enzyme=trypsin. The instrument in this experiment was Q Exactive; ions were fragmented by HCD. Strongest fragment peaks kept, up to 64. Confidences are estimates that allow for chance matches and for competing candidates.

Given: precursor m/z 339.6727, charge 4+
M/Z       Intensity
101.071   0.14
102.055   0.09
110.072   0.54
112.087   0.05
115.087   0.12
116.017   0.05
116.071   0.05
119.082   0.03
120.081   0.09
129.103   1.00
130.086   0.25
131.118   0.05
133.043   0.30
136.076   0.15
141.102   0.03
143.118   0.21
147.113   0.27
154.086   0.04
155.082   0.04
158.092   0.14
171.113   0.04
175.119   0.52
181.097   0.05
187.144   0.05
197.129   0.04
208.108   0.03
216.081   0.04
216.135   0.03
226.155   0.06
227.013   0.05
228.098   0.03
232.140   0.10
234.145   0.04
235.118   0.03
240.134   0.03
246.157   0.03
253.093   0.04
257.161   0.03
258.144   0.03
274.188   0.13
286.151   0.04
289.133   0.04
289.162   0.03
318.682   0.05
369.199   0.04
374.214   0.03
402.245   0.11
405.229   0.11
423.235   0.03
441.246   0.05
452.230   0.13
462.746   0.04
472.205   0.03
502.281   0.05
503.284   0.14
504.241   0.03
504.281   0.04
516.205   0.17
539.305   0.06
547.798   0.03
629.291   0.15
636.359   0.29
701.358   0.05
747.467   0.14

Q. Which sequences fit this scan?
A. TC[Carbamidomethyl]GLC[Carbamidomethyl]KPHQVR - firm, 99%

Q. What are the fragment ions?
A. 110.072 immonium H | 175.119 y1 | 133.043 immonium C(cam) | 636.359 y5 | 158.092 y1-NH3 | 101.071 immonium Q | 274.188 y2 | 402.245 y3 | 539.305 y4 | 318.682 y5 2+ | 112.087 immonium R-NH3 | 462.746 y7 2+ | 374.214 y6-NH3 2+ | 257.161 y2-NH3 | 547.798 y9 2+

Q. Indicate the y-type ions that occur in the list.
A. y1, y2, y3, y4, y5, y7 and y9.

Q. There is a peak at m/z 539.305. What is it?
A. The peak at m/z 539.305 is y4: the last 4 residues (HQVR), charge 1+.